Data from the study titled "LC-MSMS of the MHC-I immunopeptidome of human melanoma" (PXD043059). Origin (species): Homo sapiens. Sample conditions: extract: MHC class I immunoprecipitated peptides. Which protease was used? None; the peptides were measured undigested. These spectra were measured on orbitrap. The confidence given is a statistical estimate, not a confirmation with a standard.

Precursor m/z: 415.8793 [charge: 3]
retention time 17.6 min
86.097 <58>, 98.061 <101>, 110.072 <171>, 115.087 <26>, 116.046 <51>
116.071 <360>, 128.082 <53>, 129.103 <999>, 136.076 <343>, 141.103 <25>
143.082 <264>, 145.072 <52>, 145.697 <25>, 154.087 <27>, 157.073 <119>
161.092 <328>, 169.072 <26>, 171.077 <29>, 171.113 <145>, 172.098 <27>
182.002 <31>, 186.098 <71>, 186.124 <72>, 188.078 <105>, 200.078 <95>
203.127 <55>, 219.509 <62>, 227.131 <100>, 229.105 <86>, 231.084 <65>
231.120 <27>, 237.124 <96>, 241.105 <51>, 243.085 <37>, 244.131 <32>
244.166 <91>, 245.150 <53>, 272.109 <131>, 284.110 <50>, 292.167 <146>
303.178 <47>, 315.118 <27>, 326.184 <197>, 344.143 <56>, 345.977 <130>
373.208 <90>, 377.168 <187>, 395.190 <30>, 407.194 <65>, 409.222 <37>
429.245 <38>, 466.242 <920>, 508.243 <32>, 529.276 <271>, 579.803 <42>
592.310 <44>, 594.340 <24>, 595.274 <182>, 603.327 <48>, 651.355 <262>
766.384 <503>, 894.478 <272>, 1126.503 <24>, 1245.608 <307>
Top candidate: STYKDGKGARY, very high, 99%
Mods: none
Error: +0.9 ppm
Explained intensity: 45%
Cleavages seen: 8 of 10
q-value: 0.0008
Ions assigned:
- y4, 466.242
- y7, 766.384
- immonium Y, 136.076
- a2, 161.092
- y8, 894.478
- y9 2+, 529.276
- y6, 651.355
- y6 2+, 326.184
- b5, 595.274
- internal-YK, 292.167
- internal-GK, 186.124
- internal-YKD, 407.194
- y10 2+, 579.803
- internal-KDGK, 429.245
- y3, 409.222
- internal-TYKD, 508.243
- internal-KD, 244.131
- b2-H2O, 171.077
- y5, 594.340